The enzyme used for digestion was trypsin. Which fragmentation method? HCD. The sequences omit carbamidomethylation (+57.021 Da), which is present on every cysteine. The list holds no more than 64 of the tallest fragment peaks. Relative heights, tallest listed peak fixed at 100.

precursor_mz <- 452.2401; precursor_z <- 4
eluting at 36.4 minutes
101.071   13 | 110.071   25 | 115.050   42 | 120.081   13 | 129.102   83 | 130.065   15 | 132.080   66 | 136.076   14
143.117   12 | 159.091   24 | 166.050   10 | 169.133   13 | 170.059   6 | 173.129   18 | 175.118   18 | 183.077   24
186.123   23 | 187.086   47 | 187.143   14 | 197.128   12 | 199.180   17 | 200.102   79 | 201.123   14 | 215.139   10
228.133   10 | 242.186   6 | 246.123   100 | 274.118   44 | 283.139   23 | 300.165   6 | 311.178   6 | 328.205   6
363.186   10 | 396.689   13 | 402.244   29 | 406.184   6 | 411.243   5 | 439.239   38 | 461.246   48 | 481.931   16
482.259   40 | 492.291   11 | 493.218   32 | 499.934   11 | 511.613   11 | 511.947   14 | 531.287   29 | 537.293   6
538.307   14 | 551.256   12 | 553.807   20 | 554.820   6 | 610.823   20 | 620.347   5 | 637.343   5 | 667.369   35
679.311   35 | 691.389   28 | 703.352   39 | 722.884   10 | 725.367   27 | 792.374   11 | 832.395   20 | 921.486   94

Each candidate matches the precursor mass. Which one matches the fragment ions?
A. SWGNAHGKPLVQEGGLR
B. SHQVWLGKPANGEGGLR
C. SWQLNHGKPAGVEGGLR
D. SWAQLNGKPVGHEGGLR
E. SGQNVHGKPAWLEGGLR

D fits best. Matched b and y ions per candidate: 5 for A, 3 for B, 6 for C, 12 for D and 4 for E.

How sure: very strong
Ions assigned: 175.118: y1; 402.244: y4; 531.287: y5; 725.367: y7; 363.186: y7++; 921.486: y9; 461.246: y9++; 553.807: y11++; 610.823: y12++; 667.369: y13++; 511.613: y15+++; 274.118: b2; 722.884: y14-NH3++; 246.123: a2; 228.133: internal GGL; 300.165: internal NGK; 101.071: imm Q; 110.071: imm H; 159.091: imm W; 511.947: y15+++ isotope